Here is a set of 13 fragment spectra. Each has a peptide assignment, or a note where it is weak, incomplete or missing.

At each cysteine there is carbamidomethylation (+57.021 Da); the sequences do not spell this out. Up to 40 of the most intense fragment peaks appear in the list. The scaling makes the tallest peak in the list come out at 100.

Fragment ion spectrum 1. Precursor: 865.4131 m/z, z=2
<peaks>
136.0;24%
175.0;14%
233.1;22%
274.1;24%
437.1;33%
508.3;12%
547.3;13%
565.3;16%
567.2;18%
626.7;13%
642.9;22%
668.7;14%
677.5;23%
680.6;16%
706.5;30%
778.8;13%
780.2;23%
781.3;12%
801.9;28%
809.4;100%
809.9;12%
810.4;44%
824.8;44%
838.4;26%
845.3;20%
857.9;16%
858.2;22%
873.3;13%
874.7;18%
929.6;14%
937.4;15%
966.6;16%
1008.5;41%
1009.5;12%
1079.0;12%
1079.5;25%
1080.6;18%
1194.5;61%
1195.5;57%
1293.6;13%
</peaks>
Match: YSADVN(+0.98)AAQPFGGIYR (95%)
Mods: deamidation on N6
Calculated mass: 1728.8107 Da
Mass error: +0.5 ppm
Bond coverage: 9 of 15
Stretches of unproven order: Y1-D4, P10-F11, G13-Y15
Ions assigned: {"y(1) +R": 175.0, "y(4) +GIY": 508.3, "y(5) +G": 565.3, "y(7) +PF": 809.4, "y(8) +Q": 937.4, "y(9) +A": 1008.5, "y(10) +A": 1079.5, "y(11) +N(+0.98)": 1194.5, "y(12) +V": 1293.6, "b(4)": 437.1, "y(5)-H2O": 547.3, "b(2)-H2O": 233.1, "y(9) 13C": 1009.5, "y(10) 13C": 1080.6, "y(11) 13C": 1195.5}

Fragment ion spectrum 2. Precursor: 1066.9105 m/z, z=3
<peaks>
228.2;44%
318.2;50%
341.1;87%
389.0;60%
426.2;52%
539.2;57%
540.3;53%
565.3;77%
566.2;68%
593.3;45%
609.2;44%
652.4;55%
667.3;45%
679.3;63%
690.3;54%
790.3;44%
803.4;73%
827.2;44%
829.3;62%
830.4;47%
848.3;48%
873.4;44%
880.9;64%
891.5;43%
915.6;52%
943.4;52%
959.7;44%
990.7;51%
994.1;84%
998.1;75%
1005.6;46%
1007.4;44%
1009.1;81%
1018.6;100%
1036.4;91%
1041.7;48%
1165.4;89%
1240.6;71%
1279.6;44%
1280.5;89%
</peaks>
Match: LNLTPITQQISATNPTLIIEGTAQNPTGYK via the M+1 peak (90%)
Mods: none
Calculated mass: 3196.6980 Da
Bond coverage: 9 of 29
Stretches of unproven order: L1-L3, T4-P5, T7-A12, T13-P15, T16-I19, G21-Q24, P26-K30
Ions assigned: {"y(5)": 565.3, "y(6) +N": 679.3, "y(10)": 1036.4, "y(11) +E": 1165.4, "y(15)²⁺": 803.4, "y(18)²⁺ +TNP": 959.7, "b(3) +LNL": 341.1, "b(5) +TP": 539.2, "b(6) +I": 652.4}

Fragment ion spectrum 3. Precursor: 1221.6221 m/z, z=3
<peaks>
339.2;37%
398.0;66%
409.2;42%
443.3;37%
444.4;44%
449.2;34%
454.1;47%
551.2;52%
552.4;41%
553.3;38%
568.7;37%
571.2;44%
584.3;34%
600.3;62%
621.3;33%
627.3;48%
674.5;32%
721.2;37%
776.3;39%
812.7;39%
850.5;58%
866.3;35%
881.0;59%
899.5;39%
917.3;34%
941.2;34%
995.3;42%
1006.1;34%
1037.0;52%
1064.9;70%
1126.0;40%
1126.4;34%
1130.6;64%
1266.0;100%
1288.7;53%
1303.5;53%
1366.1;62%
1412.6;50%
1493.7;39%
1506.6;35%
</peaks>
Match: NFNGIMGVVSLASLPEDLRDTINSAN(+0.98)SGDILGPFK (25%); else NFNGIMGVVSLASLPEDLRDTIN(+0.98)SANSGDILGPFK (20%)
Positional isomers that this scan does not fully resolve.
Ions assigned (top candidate): {"y(6)": 674.5, "y(21)²⁺": 1130.6, "y(24)²⁺ +ASL": 1266.0, "y(29)²⁺": 1493.7, "b(20)²⁺": 1064.9, "y(26)²⁺ or b(26)²⁺": 1366.1}

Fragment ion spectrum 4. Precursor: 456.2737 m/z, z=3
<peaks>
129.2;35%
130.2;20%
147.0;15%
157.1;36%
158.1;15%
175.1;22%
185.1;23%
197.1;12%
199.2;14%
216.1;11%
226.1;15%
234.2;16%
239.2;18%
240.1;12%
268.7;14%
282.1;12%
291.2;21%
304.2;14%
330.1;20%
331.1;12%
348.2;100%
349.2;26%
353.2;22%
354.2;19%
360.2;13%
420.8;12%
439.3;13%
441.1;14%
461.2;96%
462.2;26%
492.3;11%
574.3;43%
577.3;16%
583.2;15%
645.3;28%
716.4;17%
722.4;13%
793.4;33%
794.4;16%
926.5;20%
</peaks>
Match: SPQKPLAAIIGGSK (99%)
Mods: none
Calculated mass: 1365.7980 Da
Mass error: +0.9 ppm
Bond coverage: 10 of 13
Stretches of unproven order: S1-P2, Q3-K4, P5-L6
Ions assigned: {"y(1) +K": 147.0, "y(2) +S": 234.2, "y(3) +G": 291.2, "y(4) +G": 348.2, "y(5) +I": 461.2, "y(6) +I": 574.3, "y(7) +A": 645.3, "y(8) +A": 716.4, "y(10) +PL": 926.5, "b(2) +SP": 185.1, "b(4) +QK": 441.1, "b(7) +PLA": 722.4, "b(8) +A": 793.4, "y(1)-H2O": 129.2, "y(2)-H2O": 216.1, "y(4)-H2O": 330.1, "a(2)": 157.1, "y(5) 13C": 462.2, "b(8) 13C": 794.4}

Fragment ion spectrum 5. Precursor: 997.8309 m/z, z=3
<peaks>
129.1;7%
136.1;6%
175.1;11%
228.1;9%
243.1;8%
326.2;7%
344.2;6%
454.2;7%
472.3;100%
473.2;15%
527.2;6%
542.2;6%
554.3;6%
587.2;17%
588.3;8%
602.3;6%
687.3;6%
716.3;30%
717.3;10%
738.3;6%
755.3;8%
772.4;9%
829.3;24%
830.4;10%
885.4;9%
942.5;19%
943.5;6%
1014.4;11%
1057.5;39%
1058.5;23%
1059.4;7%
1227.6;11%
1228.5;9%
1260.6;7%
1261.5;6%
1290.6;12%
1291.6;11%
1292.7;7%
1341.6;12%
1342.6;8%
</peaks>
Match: GVWDIAFSPDGETIATAGGDNTVKLWNR via the M+1 peak (40%); else GVWDIAFSPDGETIATAGGDN(+0.98)TVKLWNR (20%)
Either deamidation, or the instrument picked a heavier isotope.
Ions assigned (top candidate): {"y(1) +R": 175.1, "y(5)": 716.3, "a(2)": 129.1, "y(5) 13C": 717.3}

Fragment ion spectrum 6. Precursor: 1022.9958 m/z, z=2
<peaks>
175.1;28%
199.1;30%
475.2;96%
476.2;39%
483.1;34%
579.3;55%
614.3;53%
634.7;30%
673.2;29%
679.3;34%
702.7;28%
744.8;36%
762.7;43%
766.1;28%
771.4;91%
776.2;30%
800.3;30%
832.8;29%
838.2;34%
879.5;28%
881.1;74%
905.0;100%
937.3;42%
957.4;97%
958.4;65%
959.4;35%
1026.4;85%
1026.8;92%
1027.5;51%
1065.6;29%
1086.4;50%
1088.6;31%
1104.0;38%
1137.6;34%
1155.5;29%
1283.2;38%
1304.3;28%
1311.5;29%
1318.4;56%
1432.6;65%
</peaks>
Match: STNPTIIYEPEPLN(+0.98)GNER (80%)
Ions assigned: {"y(1) +R": 175.1, "y(4) +GNE": 475.2, "y(7) +PLN(+0.98)": 800.3, "y(9) +PE": 1026.4, "y(10) +E": 1155.5, "y(11) +Y": 1318.4, "b(6)": 614.3, "b(5)-H2O": 483.1, "y(4) 13C": 476.2}

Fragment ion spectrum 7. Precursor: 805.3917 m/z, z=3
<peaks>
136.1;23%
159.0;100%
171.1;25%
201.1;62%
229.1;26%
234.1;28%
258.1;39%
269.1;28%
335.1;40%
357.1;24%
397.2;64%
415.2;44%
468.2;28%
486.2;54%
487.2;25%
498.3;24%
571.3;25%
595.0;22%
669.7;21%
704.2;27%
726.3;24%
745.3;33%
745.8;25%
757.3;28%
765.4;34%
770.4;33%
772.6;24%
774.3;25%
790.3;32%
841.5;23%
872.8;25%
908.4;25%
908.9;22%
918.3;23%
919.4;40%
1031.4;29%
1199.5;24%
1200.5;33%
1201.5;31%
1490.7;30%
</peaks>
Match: unidentified

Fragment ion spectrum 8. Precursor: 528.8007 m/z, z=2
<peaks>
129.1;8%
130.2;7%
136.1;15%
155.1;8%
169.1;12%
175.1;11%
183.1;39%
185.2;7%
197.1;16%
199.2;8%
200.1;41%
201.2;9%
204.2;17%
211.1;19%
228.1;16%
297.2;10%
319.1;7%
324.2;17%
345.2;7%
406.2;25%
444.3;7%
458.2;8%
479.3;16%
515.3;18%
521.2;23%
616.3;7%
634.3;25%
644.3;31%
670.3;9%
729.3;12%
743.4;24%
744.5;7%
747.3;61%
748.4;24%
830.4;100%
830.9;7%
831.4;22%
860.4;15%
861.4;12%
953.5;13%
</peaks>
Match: VPILLDSN(+0.98)GK (98%)
Mods: deamidation on N8
Calculated mass: 1055.5863 Da
Mass error: +0.5 ppm
Bond coverage: 8 of 9
Stretches of unproven order: G9-K10
Ions assigned: {"y(2) +GK": 204.2, "y(3) +N(+0.98)": 319.1, "y(4) +S": 406.2, "y(5) +D": 521.2, "y(6) +L": 634.3, "y(7) +L": 747.3, "y(8) +I": 860.4, "y(9)²⁺ +P": 479.3, "b(2) +VP": 197.1, "y(1)-H2O": 129.1, "y(6)-H2O": 616.3, "y(7)-H2O": 729.3, "a(2)": 169.1, "y(7) 13C": 748.4}

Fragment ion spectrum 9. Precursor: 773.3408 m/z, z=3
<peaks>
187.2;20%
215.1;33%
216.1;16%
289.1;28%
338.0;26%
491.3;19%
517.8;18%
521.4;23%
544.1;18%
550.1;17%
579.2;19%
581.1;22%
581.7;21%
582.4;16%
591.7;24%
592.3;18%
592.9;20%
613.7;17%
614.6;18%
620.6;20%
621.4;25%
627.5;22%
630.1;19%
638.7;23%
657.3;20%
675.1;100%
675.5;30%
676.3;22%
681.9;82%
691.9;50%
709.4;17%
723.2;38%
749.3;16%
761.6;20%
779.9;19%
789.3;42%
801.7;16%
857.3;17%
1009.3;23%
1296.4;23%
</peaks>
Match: NEM(+15.99)NINYKNGN(+0.98)GYNPSGTTGR (20%); else NEM(+15.99)NINYKN(+0.98)GNGYNPSGTTGR (10%)
Positional isomers that this scan does not fully resolve.
Ions assigned (top candidate): {"y(5)": 491.3, "y(7) +PS": 675.1, "y(8) +N": 789.3, "y(10) +GY": 1009.3, "y(12)²⁺ +GN(+0.98)": 591.7, "y(7)-H2O": 657.3, "y(12)-H2O²⁺": 582.4}

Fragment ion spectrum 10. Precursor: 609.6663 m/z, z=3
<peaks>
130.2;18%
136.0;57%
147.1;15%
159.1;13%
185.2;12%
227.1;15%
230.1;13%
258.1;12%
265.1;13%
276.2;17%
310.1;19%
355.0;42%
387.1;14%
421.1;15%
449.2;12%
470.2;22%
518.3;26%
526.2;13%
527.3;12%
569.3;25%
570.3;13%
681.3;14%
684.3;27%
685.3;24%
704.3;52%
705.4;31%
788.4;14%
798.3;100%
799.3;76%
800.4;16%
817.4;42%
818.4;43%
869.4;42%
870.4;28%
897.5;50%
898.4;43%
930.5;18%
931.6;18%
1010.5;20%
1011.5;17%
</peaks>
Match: SRPEVN(+0.98)NVLLSVLEEK (85%); else SRPEVNN(+0.98)VLLSVLEEK (10%)
Positional isomers that this scan does not fully resolve.
Mods: deamidation on N6
Calculated mass: 1825.9785 Da
Mass error: -0.8 ppm
Bond coverage: 10 of 15
Stretches of unproven order: S1-E4, S11-V12, L13-E14
Ions assigned (top candidate): {"y(1) +K": 147.1, "y(2) +E": 276.2, "y(4) +LE": 518.3, "y(6) +SV": 704.3, "y(7) +L": 817.4, "y(8) +L": 930.5, "b(4)": 470.2, "b(5) +V": 569.3, "b(6) +N(+0.98)": 684.3, "b(7) +N": 798.3, "b(8) +V": 897.5, "b(8)²⁺": 449.2, "b(9) +L": 1010.5, "y(2)-H2O": 258.1, "y(3)-H2O": 387.1, "b(2)-NH3": 227.1, "y(6) 13C": 705.4}

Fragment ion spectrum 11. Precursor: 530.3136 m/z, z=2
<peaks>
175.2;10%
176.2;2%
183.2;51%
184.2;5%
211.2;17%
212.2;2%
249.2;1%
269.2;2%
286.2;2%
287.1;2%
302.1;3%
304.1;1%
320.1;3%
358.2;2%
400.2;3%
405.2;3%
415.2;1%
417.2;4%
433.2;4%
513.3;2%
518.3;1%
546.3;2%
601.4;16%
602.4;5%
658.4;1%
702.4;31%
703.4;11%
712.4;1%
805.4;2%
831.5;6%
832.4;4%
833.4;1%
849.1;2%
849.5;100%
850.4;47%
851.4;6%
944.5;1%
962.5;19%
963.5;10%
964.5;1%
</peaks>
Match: PIFTALIER (99%)
Mods: none
Calculated mass: 1058.6124 Da
Mass error: +0.2 ppm
Bond coverage: 7 of 8
Stretches of unproven order: A5-L6
Ions assigned: {"y(1) +R": 175.2, "y(2) +E": 304.1, "y(3) +I": 417.2, "y(5) +AL": 601.4, "y(6) +T": 702.4, "y(7) +F": 849.5, "y(8) +I": 962.5, "b(2) +PI": 211.2, "b(3) +F": 358.2, "y(2)-H2O": 286.2, "y(2)-NH3": 287.1, "y(3)-NH3": 400.2, "y(7)-H2O": 831.5, "a(2)": 183.2, "y(5) 13C": 602.4, "y(6) 13C": 703.4, "y(7) 13C": 850.4, "y(8) 13C": 963.5}

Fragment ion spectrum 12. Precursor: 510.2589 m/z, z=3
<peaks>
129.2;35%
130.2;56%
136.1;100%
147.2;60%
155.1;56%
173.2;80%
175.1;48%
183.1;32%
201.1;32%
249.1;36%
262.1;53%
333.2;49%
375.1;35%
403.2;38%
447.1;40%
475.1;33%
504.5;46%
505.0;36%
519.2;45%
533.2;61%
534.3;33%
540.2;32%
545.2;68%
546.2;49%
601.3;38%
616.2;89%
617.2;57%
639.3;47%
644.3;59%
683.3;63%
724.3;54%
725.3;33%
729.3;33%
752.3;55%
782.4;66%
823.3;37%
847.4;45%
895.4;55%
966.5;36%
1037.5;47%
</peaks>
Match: unassigned

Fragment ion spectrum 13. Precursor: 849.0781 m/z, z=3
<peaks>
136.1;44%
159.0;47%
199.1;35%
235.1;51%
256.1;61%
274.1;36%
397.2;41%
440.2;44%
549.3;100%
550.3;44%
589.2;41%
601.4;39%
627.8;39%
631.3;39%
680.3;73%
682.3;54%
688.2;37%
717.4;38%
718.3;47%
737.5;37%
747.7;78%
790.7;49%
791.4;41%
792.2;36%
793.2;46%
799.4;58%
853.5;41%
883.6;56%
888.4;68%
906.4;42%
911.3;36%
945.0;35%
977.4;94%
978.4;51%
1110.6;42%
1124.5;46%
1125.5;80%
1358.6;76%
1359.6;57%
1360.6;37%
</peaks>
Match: GTDVGDLLASEEPHFAIEDIGFGR (90%)
Mods: none
Calculated mass: 2544.2132 Da
Mass error: -0.3 ppm
Bond coverage: 10 of 23
Stretches of unproven order: G1-T2, V4-L8, A9-E12, E18-D19, I20-R24
Ions assigned: {"y(5)": 549.3, "y(7) +ED": 793.2, "y(7)²⁺": 397.2, "y(8) +I": 906.4, "y(9) +A": 977.4, "y(10) +F": 1124.5, "y(11)²⁺ +H": 631.3, "y(12) +P": 1358.6, "y(12)²⁺": 680.3, "y(16)²⁺": 888.4, "b(2) +GT": 159.0, "b(3) +D": 274.1, "b(3)-H2O": 256.1, "y(5) 13C": 550.3, "y(9) 13C": 978.4, "y(12) 13C": 1359.6}

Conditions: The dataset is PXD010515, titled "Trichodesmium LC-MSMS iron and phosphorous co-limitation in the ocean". The sample was taken from Trichodesmium erythraeum IMS101. Conditions of this sample: strain: IMS101. The protein sample was treated with trypsin for digestion. Instrument of acquisition: Orbitrap Fusion. Fragments were measured at unit resolution, so match them within 0.5 m/z.